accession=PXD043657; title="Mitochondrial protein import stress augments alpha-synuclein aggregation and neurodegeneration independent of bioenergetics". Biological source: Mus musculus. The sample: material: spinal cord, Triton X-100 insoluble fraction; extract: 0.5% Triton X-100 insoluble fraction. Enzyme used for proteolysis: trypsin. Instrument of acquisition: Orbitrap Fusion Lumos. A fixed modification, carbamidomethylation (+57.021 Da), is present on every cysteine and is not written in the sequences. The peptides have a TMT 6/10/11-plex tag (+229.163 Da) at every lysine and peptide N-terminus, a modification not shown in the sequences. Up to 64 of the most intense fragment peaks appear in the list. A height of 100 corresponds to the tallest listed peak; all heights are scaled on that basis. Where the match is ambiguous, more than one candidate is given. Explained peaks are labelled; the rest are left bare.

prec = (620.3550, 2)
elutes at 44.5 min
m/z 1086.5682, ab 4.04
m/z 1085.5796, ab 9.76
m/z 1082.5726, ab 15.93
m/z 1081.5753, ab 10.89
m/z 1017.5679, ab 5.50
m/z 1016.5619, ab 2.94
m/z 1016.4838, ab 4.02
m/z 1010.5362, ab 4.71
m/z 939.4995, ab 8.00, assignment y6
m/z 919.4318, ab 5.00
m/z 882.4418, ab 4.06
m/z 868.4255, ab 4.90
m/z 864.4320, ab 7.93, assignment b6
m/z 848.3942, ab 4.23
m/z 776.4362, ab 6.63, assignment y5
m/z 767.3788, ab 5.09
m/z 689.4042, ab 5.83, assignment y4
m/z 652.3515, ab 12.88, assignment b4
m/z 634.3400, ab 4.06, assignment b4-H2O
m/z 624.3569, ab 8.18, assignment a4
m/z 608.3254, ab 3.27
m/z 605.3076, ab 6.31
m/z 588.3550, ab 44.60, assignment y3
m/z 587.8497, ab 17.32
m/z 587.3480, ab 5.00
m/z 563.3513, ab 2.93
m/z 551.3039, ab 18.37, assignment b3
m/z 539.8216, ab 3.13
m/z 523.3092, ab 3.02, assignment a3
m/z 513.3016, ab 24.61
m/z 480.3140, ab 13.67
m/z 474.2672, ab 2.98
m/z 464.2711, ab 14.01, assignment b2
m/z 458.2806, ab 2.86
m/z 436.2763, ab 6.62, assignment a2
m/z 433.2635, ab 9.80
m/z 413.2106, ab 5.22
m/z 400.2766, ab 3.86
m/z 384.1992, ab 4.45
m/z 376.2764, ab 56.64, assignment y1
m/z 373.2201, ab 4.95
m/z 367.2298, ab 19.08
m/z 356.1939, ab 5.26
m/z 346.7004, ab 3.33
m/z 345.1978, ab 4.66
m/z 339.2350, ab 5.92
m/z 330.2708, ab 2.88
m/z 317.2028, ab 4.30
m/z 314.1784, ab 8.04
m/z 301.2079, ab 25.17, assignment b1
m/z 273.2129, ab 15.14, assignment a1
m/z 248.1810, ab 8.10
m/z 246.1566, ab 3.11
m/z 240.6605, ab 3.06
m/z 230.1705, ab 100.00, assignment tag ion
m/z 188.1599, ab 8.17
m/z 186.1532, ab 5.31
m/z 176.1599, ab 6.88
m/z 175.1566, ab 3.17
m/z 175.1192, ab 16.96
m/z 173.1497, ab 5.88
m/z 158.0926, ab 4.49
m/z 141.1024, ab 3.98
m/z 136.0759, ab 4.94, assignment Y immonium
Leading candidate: AYSTPDK
Chance of being right: 0.98
Error: +3.4 ppm
Intensity explained: 52%
Bond coverage: 5 of 6
Source protein: Calcium uptake protein 1, mitochondrial (Micu1, Q8VCX5)
Taxon: Mus musculus
Order taken from the database: P5-D6